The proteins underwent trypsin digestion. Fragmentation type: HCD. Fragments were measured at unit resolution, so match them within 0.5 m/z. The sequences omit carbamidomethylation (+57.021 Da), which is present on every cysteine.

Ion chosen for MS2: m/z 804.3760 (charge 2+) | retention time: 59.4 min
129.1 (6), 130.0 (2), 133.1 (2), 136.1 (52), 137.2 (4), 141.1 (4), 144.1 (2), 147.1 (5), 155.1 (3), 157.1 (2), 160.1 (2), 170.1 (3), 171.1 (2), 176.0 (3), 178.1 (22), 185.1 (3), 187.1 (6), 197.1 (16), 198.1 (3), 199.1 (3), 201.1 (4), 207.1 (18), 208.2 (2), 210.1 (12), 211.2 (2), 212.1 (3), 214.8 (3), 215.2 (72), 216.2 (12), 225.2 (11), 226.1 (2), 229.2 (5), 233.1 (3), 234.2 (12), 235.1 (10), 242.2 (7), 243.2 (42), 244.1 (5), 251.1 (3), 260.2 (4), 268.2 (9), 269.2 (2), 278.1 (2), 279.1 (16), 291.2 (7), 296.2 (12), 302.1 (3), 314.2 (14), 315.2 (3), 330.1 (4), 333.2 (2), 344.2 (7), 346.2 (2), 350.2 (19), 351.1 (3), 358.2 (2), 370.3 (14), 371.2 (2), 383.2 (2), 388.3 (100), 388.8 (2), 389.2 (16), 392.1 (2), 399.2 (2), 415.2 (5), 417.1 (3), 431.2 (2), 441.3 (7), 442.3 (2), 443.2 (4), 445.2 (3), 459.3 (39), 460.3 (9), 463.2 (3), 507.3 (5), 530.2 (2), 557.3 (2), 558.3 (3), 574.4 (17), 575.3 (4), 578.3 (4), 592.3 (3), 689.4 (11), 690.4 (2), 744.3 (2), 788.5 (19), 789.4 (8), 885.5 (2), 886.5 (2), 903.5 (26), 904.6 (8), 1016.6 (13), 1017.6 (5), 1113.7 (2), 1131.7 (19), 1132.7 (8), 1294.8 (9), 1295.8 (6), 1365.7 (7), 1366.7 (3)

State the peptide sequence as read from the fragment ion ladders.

With m/z 804.3760 and charge 2+, the precursor has a neutral mass of 1606.737 Da.

From a start of water plus a proton (19.018), the y ions read from the C-terminal end:
y1 147.1: +128.1 = K/Q
y2 234.2: +87.1 = S
y3 291.2: +57.0 = G
y4 388.3: +97.1 = P
y5 459.3: +71.0 = A
y6 574.4: +115.1 = D
y7 689.4: +115.0 = D
y8 788.5: +99.1 = V
y9 903.5: +115.0 = D
y10 1016.6: +113.1 = L/I
y11 1131.7: +115.1 = D
y12 1294.8: +163.1 = Y
y13 1365.7: +70.9 = A
End of the y ladder to MH+: 242.0 = perhaps E + L/I, or K/Q + N (order unknown)

The b ladder begins at 1.007 (a proton) and is read from the N-terminus:
b2 243.2: +242.2 = perhaps E + L/I, or K/Q + N (order unknown)
b3 314.2: +71.0 = A
b5 592.3: +278.1 = perhaps D + Y, or F + M, or M + M(+15.99) (order unknown)

Putting the steps together: <gap 242.2>AYDLDVDDAPGS(K/Q). This is not a full sequence. L stands for leucine or isoleucine, which have the same mass.

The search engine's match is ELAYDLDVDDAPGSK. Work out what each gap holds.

242.2: EL, 242.127 by calculation
The peptide's calculated mass is 1606.736 Da.

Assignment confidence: firm
Peak labels: {"y1": 147.1, "y2": 234.2, "y3": 291.2, "y4": 388.3, "y5": 459.3, "y6": 574.4, "y7": 689.4, "y8": 788.5, "y9": 903.5, "y10": 1016.6, "y11": 1131.7, "y12": 1294.8, "y13": 1365.7, "b2": 243.2, "b3": 314.2, "b5": 592.3, "y1-H2O": 129.1, "y4-H2O": 370.3, "y5-H2O": 441.3, "y6-NH3": 557.3, "y9-H2O": 885.5, "y9-NH3": 886.5, "b2-H2O": 225.2, "b3-H2O": 296.2, "a2": 215.2, "immonium Y": 136.1, "y5 M+1": 460.3, "y6 M+1": 575.3, "y7 M+1": 690.4, "y8 M+1": 789.4, "y9 M+1": 904.6, "y10 M+1": 1017.6, "y11 M+1": 1132.7, "y12 M+1": 1295.8, "y13 M+1": 1366.7}